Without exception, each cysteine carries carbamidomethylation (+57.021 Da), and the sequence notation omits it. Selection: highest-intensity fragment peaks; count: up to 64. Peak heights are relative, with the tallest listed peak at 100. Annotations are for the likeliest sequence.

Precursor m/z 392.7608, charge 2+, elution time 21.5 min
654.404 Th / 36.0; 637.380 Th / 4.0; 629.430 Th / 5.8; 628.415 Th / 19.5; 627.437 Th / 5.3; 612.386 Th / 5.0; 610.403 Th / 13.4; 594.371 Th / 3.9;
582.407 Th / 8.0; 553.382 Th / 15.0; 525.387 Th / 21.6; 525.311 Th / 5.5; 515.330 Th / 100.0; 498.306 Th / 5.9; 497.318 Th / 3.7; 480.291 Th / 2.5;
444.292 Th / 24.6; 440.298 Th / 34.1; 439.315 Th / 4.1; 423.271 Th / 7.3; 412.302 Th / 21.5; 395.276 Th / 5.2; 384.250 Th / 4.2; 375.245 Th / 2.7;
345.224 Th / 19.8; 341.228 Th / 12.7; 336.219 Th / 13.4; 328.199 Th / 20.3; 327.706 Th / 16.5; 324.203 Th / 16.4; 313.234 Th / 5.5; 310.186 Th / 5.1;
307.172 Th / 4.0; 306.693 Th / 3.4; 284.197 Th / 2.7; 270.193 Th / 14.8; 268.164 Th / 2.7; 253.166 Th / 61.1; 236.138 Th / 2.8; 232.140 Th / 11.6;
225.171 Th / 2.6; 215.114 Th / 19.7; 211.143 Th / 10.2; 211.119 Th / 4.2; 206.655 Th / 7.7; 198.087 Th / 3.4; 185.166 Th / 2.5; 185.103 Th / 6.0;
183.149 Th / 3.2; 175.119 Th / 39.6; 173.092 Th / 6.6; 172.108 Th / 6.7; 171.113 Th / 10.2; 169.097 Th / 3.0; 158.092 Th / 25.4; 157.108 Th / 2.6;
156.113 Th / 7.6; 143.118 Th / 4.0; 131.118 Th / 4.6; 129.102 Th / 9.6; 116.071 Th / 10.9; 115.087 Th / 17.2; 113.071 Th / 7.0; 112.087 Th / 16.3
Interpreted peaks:
175.119,y1
232.140,y2
345.224,y3
444.292,y4
515.330,y5
336.219,y6++
270.193,b2
341.228,b3
440.298,b4
553.382,b5
610.403,b6
157.108,y1-H2O
158.092,y1-NH3
215.114,y2-NH3
328.199,y3-NH3
498.306,y5-NH3
654.404,y6-NH3
327.706,y6-NH3++
253.166,b2-NH3
324.203,b3-NH3
423.271,b4-NH3
313.234,a3
412.302,a4
525.387,a5
582.407,a6
384.250,parent-NH3++
143.118,int AV-CO
171.113,int AV
284.197,int AVL
112.087,imm(R-NH3)
Shortlist:
* LRAVLGR	99%
Precursor error: -1.1 ppm
Explained intensity: 75%
Bond coverage: 6 of 6
Measured neutral mass: 783.507 Da
Residues whose order the peaks leave open: none

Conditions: Conditions of this sample: run type: standard. Fragmentation: HCD. Material: synthetic peptides.